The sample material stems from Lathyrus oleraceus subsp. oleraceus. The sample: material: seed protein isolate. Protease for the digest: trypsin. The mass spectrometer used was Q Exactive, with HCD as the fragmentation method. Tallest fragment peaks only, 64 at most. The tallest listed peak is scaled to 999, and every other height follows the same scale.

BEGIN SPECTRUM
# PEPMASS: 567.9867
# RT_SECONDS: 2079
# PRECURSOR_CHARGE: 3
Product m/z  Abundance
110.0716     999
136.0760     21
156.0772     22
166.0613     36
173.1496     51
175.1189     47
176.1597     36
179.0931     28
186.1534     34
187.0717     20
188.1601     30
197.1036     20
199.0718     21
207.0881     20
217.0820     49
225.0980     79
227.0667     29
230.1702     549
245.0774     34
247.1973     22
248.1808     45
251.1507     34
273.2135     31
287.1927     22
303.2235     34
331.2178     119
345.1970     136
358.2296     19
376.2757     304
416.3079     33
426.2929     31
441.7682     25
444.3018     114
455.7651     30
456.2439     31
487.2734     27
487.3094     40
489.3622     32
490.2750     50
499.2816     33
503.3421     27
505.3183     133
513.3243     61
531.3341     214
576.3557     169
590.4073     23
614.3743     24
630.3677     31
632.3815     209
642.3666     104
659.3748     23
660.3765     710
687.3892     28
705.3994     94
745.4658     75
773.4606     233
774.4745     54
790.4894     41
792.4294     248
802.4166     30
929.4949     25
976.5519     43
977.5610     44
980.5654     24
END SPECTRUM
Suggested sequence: (tmt)-TISEIHSEAEK(tmt)
Estimated confidence: firm, 99%
PTMs: a TMT 6/10/11-plex tag on the N-terminus and a TMT 6/10/11-plex tag on K11 | Calculated mass: 1700.9351 Da | Explained intensity: 82% | Cleavages seen: 10 of 10 | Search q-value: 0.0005 | From protein: Eukaryotic translation initiation factor isoform 4G-1 (KIW84_040287, A0A9D4X4U4)
Interpreted peaks: 110.0716: immonium H, 197.1036: internal-HS-CO, 199.0718: internal-SE-H2O, 207.0881: internal-HS-H2O, 217.0820: internal-SE, 225.0980: internal-HS, 230.1702: tag ion, 251.1507: internal-IH, 303.2235: a1+, 331.2178: b1+, 376.2757: y1+, 416.3079: a2+, 426.2929: b2-H2O+, 444.3018: b2+, 455.7651: b6++, 456.2439: y6-H2O++, 487.3094: y2-H2O+, 490.2750: b7-H2O++, 499.2816: b7++, 503.3421: a3+, 505.3183: y2+, 513.3243: b3-H2O+, 531.3341: b3+, 576.3557: y3+, 632.3815: a4+, 642.3666: b4-H2O+, 660.3765: b4+, 687.3892: y4-H2O+, 705.3994: y4+, 745.4658: a5+, 773.4606: b5+, 792.4294: y5+, 929.4949: y6+